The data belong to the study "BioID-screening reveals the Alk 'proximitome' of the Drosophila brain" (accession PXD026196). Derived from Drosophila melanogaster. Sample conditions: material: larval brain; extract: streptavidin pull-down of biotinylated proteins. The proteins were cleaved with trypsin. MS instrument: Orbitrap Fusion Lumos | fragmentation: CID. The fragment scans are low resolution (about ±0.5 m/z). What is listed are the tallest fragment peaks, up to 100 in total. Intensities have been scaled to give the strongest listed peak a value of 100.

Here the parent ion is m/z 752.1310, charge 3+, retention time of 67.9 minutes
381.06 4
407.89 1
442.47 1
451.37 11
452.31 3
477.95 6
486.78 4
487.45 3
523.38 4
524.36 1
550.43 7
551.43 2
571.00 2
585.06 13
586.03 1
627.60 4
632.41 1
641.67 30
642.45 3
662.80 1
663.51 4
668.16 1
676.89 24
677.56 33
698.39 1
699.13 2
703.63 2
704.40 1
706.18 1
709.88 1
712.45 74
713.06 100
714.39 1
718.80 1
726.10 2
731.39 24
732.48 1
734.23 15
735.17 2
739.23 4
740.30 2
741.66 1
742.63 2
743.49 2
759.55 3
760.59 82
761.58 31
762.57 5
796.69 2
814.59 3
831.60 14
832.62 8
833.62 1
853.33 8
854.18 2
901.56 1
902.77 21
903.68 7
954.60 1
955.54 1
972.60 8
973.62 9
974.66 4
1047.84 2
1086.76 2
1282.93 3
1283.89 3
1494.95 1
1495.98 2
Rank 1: [+304.2071]-TTAVHSAPVLAAAPIVK[+304.2071] (prob. 0.99)
Molecular formula: C91[13C]14H178N22[15N]4O27; Precursor mass error: +0.3 ppm; Explained intensity: 63%; Bonds covered: 9 of 16; Taxon: Drosophila melanogaster; Residues the ladder does not order: T1-A7, P8-V9
Fragment matches:
* 760.59 = y4
* 712.45 = b12++
* 677.56 = y11++ or b4
* 761.58 = y4 isotope
* 641.67 = b10++
* 676.89 = b11++
* 902.77 = b16++ or y6
* 831.60 = y5
* 585.06 = b9++
* 451.37 = y1
* 973.62 = y7
* 972.60 = b7
* 853.33 = b15++
* 832.62 = y5 isotope
* 486.78 = b7++
* 974.66 = y7 isotope
* 381.06 = y4++
* 663.51 = y3
* 452.31 = y1 isotope
* 1282.93 = y10
* 1283.89 = y10 isotope
* 703.63 = b12-H2O++
* 743.49 = y4-NH3
* 1086.76 = y8
* 1494.95 = b13